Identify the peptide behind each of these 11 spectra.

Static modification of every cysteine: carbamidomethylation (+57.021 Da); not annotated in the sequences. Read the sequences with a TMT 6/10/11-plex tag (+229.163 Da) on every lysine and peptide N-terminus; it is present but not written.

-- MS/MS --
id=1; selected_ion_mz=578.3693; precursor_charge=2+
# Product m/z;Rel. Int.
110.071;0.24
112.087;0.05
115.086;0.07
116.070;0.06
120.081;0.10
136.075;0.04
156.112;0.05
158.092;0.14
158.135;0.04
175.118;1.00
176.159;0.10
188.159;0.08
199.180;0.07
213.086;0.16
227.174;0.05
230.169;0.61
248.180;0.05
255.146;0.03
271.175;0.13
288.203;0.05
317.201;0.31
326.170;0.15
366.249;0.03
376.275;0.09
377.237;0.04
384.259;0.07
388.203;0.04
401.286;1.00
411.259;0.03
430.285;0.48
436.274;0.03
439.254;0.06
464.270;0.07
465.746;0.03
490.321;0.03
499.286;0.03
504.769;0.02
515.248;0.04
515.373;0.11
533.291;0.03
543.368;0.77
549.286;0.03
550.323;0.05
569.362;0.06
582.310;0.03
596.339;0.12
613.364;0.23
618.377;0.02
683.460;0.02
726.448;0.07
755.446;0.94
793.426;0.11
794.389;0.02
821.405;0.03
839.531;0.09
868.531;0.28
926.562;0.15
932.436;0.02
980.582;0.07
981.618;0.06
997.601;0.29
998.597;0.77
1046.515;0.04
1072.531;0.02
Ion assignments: 175.118 = y1 +R; 288.203 = y2 +I; 401.286 = y3 +L; 613.364 = y5 +PD; 726.448 = y6 +I; 839.531 = y7 +L; 317.201 = b1 +S; 430.285 = b2 +L; 543.368 = b3 +I; 755.446 = b5 +PD; 868.531 = b6 +L; 981.618 = b7 +I; 158.092 = y1-NH3; 271.175 = y2-NH3; 384.259 = y3-NH3; 499.286 = y4-NH3; 596.339 = y5-NH3; 515.373 = a3; 569.362 = precursor-H2O++; 199.180 = int(LI-CO); 213.086 = int(PD); 227.174 = int(LI); 326.170 = int(IPD); 439.254 = int(LIPD); 112.087 = Imm-R-NH3; 230.169 = whole tag
Peptide call: SLIPDLIR
Reliability: confident
Mass error: +1.3 ppm; Intensity explained: 70%; Taxon: Nematostella vectensis; Observed mass: 1154.724 Da

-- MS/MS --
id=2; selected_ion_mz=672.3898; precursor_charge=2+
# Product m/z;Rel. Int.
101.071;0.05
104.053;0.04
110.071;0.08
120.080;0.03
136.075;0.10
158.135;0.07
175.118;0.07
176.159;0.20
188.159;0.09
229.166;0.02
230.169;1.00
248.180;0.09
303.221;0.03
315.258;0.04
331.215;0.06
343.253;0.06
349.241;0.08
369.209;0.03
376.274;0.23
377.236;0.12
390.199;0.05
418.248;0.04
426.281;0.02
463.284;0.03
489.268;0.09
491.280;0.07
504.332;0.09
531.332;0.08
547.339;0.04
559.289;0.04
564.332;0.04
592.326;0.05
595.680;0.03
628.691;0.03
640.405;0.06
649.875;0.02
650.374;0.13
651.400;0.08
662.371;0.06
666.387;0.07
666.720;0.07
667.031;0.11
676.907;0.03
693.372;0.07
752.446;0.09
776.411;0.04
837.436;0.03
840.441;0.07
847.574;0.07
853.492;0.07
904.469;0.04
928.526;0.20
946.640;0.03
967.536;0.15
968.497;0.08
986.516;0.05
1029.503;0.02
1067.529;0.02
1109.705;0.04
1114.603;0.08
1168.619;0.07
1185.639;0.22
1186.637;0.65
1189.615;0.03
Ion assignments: 376.274 = y1 +K; 504.332 = y2 +Q; 651.400 = y3 +F; 752.446 = y4 +T; 853.492 = y5 +T; 967.536 = y6 +N; 377.236 = b1 +F; 491.280 = b2 +N; 592.326 = b3 +T; 693.372 = b4 +T; 840.441 = b5 +F; 968.497 = b6 +Q; 418.248 = y5-H2O++; 349.241 = a1; 463.284 = a2; 564.332 = a3; 101.071 = Imm-Q; 120.080 = Imm-F; 230.169 = whole tag
Peptide call: FNTTFQK
Reliability: confident
Mass error: -0.0 ppm; Intensity explained: 41%; Taxon: Nematostella vectensis; Observed mass: 1342.765 Da

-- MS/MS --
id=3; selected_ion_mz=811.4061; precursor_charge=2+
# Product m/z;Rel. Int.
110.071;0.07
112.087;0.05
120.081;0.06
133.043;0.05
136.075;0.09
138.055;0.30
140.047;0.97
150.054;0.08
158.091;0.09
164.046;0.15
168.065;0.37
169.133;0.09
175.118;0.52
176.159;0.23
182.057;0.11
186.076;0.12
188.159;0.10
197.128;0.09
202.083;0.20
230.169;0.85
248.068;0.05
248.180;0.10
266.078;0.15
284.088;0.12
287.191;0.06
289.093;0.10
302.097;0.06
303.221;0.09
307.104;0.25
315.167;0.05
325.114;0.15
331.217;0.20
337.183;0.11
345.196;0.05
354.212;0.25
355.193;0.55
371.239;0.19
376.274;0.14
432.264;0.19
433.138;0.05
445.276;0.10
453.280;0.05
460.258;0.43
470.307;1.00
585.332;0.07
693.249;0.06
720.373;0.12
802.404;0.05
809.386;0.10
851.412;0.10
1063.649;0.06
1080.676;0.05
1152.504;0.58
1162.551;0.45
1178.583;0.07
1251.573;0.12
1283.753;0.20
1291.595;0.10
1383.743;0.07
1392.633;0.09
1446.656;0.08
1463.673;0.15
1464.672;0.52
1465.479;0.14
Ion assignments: 175.118 = y1 +R; 371.239 = y3 +PV; 470.307 = y4 +V; 585.332 = y5 +D; 1162.551 = y10; 1291.595 = y11 +E; 331.217 = b1 +T; 460.258 = b2 +E; 720.373 = b4 +PY; 851.412 = b5 +M; 1152.504 = b8 +GED; 1251.573 = b9 +V; 158.091 = y1-NH3; 354.212 = y3-NH3; 453.280 = y4-NH3; 303.221 = a1; 432.264 = a2; 802.404 = precursor-H2O++; 284.088 = int(GED-H2O); 302.097 = int(GED); 433.138 = int(MGED); 693.249 = int(PYMGED); 112.087 = Imm-R-NH3; 136.075 = Imm-Y; 230.169 = whole tag
Peptide call: TEPYMGEDVPVR
Reliability: confident
Mass error: -2.7 ppm; Intensity explained: 48%; Taxon: Nematostella vectensis; Observed mass: 1620.798 Da

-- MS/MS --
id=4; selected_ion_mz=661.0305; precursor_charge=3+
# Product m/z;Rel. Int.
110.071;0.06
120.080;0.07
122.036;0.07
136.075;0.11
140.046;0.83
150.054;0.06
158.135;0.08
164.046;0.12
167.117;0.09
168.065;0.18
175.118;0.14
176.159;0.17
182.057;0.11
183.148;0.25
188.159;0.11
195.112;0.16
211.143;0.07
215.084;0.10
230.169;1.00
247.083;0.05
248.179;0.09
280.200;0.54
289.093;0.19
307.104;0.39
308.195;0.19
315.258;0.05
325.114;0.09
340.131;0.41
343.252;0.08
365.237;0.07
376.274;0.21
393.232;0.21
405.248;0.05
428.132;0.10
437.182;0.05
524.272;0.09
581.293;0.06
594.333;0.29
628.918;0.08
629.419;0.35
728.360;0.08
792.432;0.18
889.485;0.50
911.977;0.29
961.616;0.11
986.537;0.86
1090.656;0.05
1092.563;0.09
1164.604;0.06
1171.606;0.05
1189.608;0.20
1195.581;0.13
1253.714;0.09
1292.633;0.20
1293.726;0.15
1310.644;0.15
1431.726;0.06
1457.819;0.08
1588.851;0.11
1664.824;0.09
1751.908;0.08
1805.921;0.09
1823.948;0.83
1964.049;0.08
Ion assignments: 376.274 = y1 +K; 961.616 = y4 +NNK; 1090.656 = y5 +E; 1253.714 = y6 +Y; 1457.819 = y8 +GF; 1588.851 = y9 +M; 393.232 = b1 +Y; 524.272 = b2 +M; 581.293 = b3 +G; 728.360 = b4 +F; 365.237 = a1; 120.080 = Imm-F; 136.075 = Imm-Y; 230.169 = whole tag
Peptide call: YMGFYENNKK
Reliability: fairly confident
Mass error: -2.6 ppm; Intensity explained: 19%; Taxon: Nematostella vectensis; Observed mass: 1980.070 Da

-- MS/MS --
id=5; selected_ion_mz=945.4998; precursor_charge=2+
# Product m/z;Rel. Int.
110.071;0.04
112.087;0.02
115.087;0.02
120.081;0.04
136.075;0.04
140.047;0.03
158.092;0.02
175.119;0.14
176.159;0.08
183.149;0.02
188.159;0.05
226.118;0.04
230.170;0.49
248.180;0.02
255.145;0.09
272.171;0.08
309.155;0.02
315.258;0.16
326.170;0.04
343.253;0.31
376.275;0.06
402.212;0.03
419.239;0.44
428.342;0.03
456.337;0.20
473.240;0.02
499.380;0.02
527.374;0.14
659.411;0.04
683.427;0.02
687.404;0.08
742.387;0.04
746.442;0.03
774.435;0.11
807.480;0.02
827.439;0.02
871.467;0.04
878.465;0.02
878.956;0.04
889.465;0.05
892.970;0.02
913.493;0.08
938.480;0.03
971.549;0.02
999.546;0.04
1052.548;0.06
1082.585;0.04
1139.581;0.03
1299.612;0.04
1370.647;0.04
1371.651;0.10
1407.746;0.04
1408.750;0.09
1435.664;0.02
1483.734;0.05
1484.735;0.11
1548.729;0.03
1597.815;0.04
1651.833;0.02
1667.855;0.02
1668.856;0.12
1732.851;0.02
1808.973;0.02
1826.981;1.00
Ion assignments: 175.119 = y1 +R; 272.171 = y2 +P; 419.239 = y3 +F; 343.253 = b1 +L; 456.337 = b2 +L; 527.374 = b3 +A; 687.404 = b4 +C; 774.435 = b5 +S; 999.546 = b7 +PQ; 158.092 = y1-NH3; 255.145 = y2-NH3; 402.212 = y3-NH3; 827.439 = y7-CH4SO; 1052.548 = y9-CH4SO; 1139.581 = y10-CH4SO; 1299.612 = y11-CH4SO; 1370.647 = y12-CH4SO; 1483.734 = y13-CH4SO; 1082.585 = b8-CH4SO; 1407.746 = b11-CH4SO; 315.258 = a1; 428.342 = a2; 499.380 = a3; 659.411 = a4; 746.442 = a5; 971.549 = a7; 913.493 = precursor-CH4SO++; 326.170 = int(PLD); 473.240 = int(PLDF); 112.087 = Imm-R-NH3; 120.081 = Imm-F; 230.170 = whole tag
Peptide call: LLACSPQM[Oxidation]PLDFPR
Reliability: confident
Mass error: +5.7 ppm; Intensity explained: 57%; Taxon: Nematostella vectensis; Observed mass: 1888.985 Da

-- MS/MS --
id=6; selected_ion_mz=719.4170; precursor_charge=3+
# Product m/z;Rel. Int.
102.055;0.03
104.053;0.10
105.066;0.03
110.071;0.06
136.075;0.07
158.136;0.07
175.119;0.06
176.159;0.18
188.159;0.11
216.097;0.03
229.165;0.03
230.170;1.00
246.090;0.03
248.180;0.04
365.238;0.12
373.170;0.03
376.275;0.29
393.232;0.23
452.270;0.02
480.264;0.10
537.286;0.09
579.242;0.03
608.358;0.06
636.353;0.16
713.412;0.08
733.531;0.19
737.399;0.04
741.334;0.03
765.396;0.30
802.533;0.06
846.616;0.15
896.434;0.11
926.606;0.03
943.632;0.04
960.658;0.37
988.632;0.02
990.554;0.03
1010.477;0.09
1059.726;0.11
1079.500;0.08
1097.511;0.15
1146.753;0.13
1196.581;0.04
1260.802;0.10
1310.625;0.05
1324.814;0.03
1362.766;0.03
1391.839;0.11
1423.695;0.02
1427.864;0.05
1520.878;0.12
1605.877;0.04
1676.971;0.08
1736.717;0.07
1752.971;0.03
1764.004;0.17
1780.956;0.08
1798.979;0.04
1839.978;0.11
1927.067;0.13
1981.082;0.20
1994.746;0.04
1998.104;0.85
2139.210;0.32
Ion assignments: 376.275 = y1 +K; 733.531 = y2 +K; 846.616 = y3 +L; 960.658 = y4 +N; 1059.726 = y5 +V; 1146.753 = y6 +S; 1260.802 = y7 +N; 1391.839 = y8 +M; 1520.878 = y9 +E; 1676.971 = y11 +GV; 1764.004 = y12 +S; 393.232 = b1 +Y; 480.264 = b2 +S; 537.286 = b3 +G; 636.353 = b4 +V; 765.396 = b5 +E; 896.434 = b6 +M; 1010.477 = b7 +N; 1097.511 = b8 +S; 1196.581 = b9 +V; 1310.625 = b10 +N; 1423.695 = b11 +L; 1780.956 = b12 +K; 943.632 = y4-NH3; 1079.500 = b8-H2O; 365.238 = a1; 452.270 = a2; 608.358 = a4; 737.399 = a5; 1752.971 = a12; 713.412 = precursor-H2O+++; 246.090 = int(MN); 373.170 = int(SGVE); 102.055 = Imm-E; 104.053 = Imm-M; 136.075 = Imm-Y; 230.170 = whole tag
Peptide call: YSGVEMNSVNLKK
Reliability: confident
Mass error: +0.6 ppm; Intensity explained: 65%; Taxon: Nematostella vectensis; Observed mass: 2155.229 Da

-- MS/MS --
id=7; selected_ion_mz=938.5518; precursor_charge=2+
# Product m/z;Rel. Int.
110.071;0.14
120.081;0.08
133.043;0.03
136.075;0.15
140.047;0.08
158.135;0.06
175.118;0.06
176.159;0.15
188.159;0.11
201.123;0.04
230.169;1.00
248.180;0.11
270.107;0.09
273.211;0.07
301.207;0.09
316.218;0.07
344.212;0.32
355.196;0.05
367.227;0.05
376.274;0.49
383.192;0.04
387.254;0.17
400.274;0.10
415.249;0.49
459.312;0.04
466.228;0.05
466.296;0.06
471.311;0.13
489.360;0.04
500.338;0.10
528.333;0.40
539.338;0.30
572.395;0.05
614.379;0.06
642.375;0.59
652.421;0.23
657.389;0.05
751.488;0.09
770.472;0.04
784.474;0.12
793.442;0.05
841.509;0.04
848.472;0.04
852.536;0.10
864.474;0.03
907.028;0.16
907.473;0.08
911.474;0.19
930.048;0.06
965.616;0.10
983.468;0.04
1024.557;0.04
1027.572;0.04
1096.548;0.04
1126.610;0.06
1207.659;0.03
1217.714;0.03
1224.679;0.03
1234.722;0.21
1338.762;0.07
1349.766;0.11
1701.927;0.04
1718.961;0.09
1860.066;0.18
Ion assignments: 376.274 = y1 +K; 539.338 = y2 +Y; 652.421 = y3 +L; 751.488 = y4 +V; 852.536 = y5 +T; 965.616 = y6 +I; 1234.722 = y9 +PGD; 344.212 = b1 +N; 415.249 = b2 +A; 528.333 = b3 +L; 642.375 = b4 +N; 911.474 = b7 +PGD; 1024.557 = b8 +I; 1224.679 = b10 +TV; 1207.659 = b10-NH3; 316.218 = a1; 387.254 = a2; 500.338 = a3; 614.379 = a4; 201.123 = int(TV); 270.107 = int(PGD); 383.192 = int(PGDI); 136.075 = Imm-Y; 230.169 = whole tag
Peptide call: NALNPGDITVLYK
Reliability: confident
Mass error: +1.0 ppm; Intensity explained: 65%; Taxon: Nematostella vectensis; Observed mass: 1875.089 Da

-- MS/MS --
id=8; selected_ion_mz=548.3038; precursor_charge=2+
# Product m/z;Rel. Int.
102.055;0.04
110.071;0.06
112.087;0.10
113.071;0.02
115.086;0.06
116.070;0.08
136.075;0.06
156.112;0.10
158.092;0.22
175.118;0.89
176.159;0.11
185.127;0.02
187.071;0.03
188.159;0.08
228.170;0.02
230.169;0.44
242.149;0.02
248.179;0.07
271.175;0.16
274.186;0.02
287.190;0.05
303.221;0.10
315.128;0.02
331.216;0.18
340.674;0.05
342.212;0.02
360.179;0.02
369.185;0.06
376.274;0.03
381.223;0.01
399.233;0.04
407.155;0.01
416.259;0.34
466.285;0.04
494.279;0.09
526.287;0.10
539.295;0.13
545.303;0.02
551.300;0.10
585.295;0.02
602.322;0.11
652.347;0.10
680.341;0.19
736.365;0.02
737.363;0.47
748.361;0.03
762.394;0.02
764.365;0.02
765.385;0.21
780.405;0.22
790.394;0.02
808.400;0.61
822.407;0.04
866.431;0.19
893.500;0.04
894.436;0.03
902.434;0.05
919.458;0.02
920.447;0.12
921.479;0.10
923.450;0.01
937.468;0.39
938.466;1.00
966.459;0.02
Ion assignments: 175.118 = y1 +R; 416.259 = y4 +GAL; 545.303 = y5 +E; 602.322 = y6 +G; 765.385 = y7 +Y; 331.216 = b1 +T; 494.279 = b2 +Y; 551.300 = b3 +G; 680.341 = b4 +E; 737.363 = b5 +G; 808.400 = b6 +A; 921.479 = b7 +L; 158.092 = y1-NH3; 271.175 = y2-NH3; 342.212 = y3-NH3; 399.233 = y4-NH3; 585.295 = y6-NH3; 748.361 = y7-NH3; 790.394 = b6-H2O; 303.221 = a1; 466.285 = a2; 652.347 = a4; 780.405 = a6; 539.295 = precursor-H2O++; 185.127 = int(AL); 187.071 = int(GE); 242.149 = int(GAL); 315.128 = int(GEGA); 407.155 = int(YGEG); 102.055 = Imm-E; 112.087 = Imm-R-NH3; 136.075 = Imm-Y; 230.169 = whole tag
Peptide call: TYGEGALR
Reliability: confident
Mass error: +0.7 ppm; Intensity explained: 64%; Taxon: Nematostella vectensis; Observed mass: 1094.593 Da

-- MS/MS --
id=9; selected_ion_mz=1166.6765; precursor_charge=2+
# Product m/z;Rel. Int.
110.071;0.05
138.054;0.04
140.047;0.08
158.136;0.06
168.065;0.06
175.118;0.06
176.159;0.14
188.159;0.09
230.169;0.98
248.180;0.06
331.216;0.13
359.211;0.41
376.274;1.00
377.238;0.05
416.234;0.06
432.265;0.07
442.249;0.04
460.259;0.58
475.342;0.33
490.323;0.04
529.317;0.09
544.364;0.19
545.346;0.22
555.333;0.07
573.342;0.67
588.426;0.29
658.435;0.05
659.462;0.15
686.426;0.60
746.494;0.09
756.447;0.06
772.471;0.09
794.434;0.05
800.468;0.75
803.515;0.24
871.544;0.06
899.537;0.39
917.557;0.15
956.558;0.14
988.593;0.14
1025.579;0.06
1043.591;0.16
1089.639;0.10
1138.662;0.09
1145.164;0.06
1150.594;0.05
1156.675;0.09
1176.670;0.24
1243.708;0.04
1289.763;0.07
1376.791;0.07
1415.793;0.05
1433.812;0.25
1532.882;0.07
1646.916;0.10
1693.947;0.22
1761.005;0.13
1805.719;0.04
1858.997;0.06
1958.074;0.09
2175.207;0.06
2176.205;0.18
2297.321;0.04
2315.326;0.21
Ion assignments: 376.274 = y1 +K; 475.342 = y2 +V; 588.426 = y3 +L; 659.462 = y4 +A; 746.494 = y5 +S; 803.515 = y6 +G; 917.557 = y7 +N; 988.593 = y8 +A; 1089.639 = y9 +T; 1176.670 = y10 +S; 1289.763 = y11 +I; 1376.791 = y12 +S; 1433.812 = y13 +G; 1532.882 = y14 +V; 1646.916 = y15 +N; 359.211 = b1 +E; 460.259 = b2 +T; 573.342 = b3 +I; 686.426 = b4 +L; 800.468 = b5 +N; 899.537 = b6 +V; 956.558 = b7 +G; 1043.591 = b8 +S; 1156.675 = b9 +I; 1243.708 = b10 +S; 1415.793 = b12 +TA; 442.249 = b2-H2O; 555.333 = b3-H2O; 1025.579 = b8-H2O; 1138.662 = b9-H2O; 331.216 = a1; 432.265 = a2; 545.346 = a3; 658.435 = a4; 772.471 = a5; 871.544 = a6; 230.169 = whole tag
Peptide call: ETILNVGSISTANGSALVK
Reliability: confident
Mass error: -1.3 ppm; Intensity explained: 80%; Taxon: Nematostella vectensis; Observed mass: 2331.338 Da

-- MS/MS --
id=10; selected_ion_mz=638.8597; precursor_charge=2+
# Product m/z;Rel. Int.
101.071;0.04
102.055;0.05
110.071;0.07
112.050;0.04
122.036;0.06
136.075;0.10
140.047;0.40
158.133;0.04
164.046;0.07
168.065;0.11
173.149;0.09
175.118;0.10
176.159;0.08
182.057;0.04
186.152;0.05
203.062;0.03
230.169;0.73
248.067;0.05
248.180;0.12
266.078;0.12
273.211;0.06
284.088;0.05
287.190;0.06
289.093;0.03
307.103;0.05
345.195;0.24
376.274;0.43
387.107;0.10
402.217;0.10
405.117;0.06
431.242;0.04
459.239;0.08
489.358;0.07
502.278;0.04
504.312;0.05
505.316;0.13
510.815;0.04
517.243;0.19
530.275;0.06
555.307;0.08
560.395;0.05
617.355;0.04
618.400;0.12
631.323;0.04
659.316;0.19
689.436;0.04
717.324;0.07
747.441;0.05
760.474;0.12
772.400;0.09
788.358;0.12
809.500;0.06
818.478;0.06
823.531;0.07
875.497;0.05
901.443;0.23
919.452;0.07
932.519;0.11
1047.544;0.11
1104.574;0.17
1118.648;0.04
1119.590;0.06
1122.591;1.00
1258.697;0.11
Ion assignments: 376.274 = y1 +K; 505.316 = y2 +E; 618.400 = y3 +L; 747.441 = y4 +E; 818.478 = y5 +A; 932.519 = y6 +N; 345.195 = b1 +D; 459.239 = b2 +N; 530.275 = b3 +A; 659.316 = b4 +E; 772.400 = b5 +L; 901.443 = b6 +E; 431.242 = a2; 502.278 = a3; 631.323 = a4; 102.055 = Imm-E; 230.169 = whole tag
Peptide call: DNAELEK
Reliability: confident
Mass error: -2.2 ppm; Intensity explained: 36%; Observed mass: 1275.705 Da

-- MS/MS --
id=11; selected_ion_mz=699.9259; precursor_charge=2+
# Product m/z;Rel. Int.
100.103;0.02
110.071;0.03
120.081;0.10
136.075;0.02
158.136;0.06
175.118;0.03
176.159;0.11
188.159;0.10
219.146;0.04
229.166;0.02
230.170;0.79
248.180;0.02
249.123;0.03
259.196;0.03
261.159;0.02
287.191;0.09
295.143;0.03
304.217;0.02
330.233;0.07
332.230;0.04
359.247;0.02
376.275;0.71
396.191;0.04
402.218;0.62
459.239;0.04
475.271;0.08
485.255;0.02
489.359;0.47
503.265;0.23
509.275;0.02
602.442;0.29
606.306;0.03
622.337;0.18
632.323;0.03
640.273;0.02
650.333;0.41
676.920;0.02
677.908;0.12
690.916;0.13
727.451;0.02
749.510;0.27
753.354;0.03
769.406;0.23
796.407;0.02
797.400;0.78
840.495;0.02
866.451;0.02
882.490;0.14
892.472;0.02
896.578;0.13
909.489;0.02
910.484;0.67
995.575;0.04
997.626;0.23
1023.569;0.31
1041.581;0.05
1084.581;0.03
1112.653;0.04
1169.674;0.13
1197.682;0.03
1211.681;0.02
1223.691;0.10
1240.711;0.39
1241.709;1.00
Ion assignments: 376.275 = y1 +K; 489.359 = y2 +I; 602.442 = y3 +I; 749.510 = y4 +F; 896.578 = y5 +F; 997.626 = y6 +T; 1112.653 = y7 +D; 287.191 = b1 +G; 402.218 = b2 +D; 503.265 = b3 +T; 650.333 = b4 +F; 797.400 = b5 +F; 910.484 = b6 +I; 1023.569 = b7 +I; 359.247 = y1-NH3; 485.255 = b3-H2O; 632.323 = b4-H2O; 892.472 = b6-H2O; 259.196 = a1; 475.271 = a3; 622.337 = a4; 769.406 = a5; 882.490 = a6; 995.575 = a7; 690.916 = precursor-H2O++; 249.123 = int(TF); 261.159 = int(FI); 295.143 = int(FF); 396.191 = int(TFF); 509.275 = int(TFFI); 120.081 = Imm-F; 230.170 = whole tag
Peptide call: GDTFFIIK
Reliability: confident
Mass error: +3.4 ppm; Intensity explained: 73%; Taxon: Nematostella vectensis; Observed mass: 1397.837 Da

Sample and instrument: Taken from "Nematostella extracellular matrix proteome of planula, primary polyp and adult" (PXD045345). Species sampled: Nematostella vectensis. Protease for the digest: trypsin. Instrument used: Q Exactive.